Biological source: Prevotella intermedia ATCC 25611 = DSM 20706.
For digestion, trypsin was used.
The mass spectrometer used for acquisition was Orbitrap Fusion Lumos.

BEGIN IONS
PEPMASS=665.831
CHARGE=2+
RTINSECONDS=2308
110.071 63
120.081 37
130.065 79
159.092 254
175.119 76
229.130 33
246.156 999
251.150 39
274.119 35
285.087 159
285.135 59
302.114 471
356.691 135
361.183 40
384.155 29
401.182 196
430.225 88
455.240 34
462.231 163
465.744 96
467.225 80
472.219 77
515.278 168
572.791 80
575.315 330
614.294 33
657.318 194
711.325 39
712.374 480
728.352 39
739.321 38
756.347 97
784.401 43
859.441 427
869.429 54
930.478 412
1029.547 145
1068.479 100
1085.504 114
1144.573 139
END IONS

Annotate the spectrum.
y1 = 175.119, y2 = 246.156, y3 = 361.183, y4 = 462.231, y5 = 575.315, y6 = 712.374, y6(2+) = 356.691, y7 = 859.441, y7(2+) = 430.225, y8 = 930.478, y8(2+) = 465.744, y9 = 1029.547, y9(2+) = 515.278, y10 = 1144.573, y10(2+) = 572.791, b2 = 302.114, b3 = 401.182, b4 = 472.219, b6 = 756.347, b7 = 869.429, b9 = 1085.504, y2-NH3 = 229.130, a2 = 274.119, a6 = 728.352, precursor-NH3(2+) = 657.318, HI internal = 251.150, FH internal = 285.135, VAFH internal = 455.240, HITD internal = 467.225, immonium H = 110.071, immonium F = 120.081, immonium W = 159.092

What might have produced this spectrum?
WDVAFHITDAR - 99%

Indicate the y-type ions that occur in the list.
y1, y2, y3, y4, y5, y6, y7, y8, y9 and y10.

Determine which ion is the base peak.
m/z 246.156 is y2: the last 2 residues (AR), charge 1+.

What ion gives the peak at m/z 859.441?
The m/z 859.441 peak is y7, meaning the last 7 residues (FHITDAR), charge 1+.